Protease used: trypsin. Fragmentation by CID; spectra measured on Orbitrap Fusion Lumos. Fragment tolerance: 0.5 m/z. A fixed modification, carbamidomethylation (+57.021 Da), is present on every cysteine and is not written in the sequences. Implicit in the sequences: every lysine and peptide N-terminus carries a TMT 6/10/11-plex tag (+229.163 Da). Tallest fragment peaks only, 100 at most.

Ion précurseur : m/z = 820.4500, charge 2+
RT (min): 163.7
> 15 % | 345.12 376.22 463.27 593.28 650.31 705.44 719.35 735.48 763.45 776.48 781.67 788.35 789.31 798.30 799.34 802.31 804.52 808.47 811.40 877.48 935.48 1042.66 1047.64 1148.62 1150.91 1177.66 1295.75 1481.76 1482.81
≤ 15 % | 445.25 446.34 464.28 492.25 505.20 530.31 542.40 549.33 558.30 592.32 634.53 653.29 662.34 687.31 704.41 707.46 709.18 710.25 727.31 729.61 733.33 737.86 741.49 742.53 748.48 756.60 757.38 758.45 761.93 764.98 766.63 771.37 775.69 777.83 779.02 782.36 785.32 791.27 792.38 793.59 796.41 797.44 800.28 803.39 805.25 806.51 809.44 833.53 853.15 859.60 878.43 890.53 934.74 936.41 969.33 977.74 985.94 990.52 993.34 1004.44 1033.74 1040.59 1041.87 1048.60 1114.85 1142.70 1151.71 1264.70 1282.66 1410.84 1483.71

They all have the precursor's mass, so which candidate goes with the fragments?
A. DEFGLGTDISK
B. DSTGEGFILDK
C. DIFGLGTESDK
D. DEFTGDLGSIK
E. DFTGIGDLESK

E, i.e. DFTGIGDLESK.

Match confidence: 99%
Peak identities:
- y4, 705.44
- b7, 935.48
- precursor-H2O++, 811.40
- y6, 877.48
- y2, 463.27
- b5, 763.45
- b9, 1177.66
- y8, 1047.64
- y10, 1295.75
- b4, 650.31
- y9, 1148.62
- b1, 345.12
- b3, 593.28
- y1, 376.22
- b2, 492.25
- y3, 592.32
- y7, 990.52
- y2-H2O, 445.25
- b10, 1264.70
- b7 isotope, 936.41
- y6-H2O, 859.60
- y6 isotope, 878.43